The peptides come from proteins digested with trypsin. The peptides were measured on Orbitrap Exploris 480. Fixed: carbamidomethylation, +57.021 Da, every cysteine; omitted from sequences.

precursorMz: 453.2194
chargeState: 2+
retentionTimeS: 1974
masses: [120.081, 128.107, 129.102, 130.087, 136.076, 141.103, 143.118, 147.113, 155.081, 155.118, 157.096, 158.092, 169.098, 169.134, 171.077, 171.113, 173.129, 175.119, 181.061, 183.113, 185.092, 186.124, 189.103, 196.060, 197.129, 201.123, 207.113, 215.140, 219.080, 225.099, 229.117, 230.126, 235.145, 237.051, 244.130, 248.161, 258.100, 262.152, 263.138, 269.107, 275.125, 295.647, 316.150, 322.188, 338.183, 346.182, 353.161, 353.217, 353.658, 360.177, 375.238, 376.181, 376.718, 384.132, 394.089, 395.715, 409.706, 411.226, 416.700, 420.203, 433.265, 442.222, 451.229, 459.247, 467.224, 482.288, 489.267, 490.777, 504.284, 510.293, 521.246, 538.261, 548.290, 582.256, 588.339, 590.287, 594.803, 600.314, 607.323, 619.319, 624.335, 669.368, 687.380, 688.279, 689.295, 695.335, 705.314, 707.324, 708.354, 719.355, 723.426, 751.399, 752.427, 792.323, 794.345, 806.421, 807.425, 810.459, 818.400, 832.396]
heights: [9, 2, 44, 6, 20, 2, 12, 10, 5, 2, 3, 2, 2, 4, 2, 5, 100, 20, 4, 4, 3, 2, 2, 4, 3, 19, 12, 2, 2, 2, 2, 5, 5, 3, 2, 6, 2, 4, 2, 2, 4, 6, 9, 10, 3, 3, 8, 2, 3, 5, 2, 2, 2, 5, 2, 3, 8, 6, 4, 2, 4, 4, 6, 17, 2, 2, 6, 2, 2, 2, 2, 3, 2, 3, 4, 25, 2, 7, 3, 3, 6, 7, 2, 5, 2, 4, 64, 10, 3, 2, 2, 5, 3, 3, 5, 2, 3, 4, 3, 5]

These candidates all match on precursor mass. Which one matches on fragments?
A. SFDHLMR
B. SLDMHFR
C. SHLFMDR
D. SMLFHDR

B; SLDMHFR. Matches (b and y ions) = 3 for A, 11 for B, 5 for C and 4 for D.

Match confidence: 99%
Peaks accounted for: 173.129 -> a2; 705.314 -> y5; 590.287 -> y4; 175.119 -> y1; 201.123 -> b2; 459.247 -> y3; 322.188 -> y2; 120.081 -> immonium F; 316.150 -> b3; 409.706 -> y6^2; 353.161 -> y5^2; 295.647 -> y4^2; 384.132 -> int. DMH; 183.113 -> b2-18; 442.222 -> y3-17; 818.400 -> y6; 158.092 -> y1-17; 229.117 -> int. LD; 269.107 -> int. MH
Further peaks fit a co-eluting peptide: NM(ox)DDIKNVYTK, 3+, precursor 452.89. Ions: 147.113 -> y1; 248.161 -> y2; 411.226 -> y3; 510.293 -> y4; 624.335 -> y5; 752.427 -> y6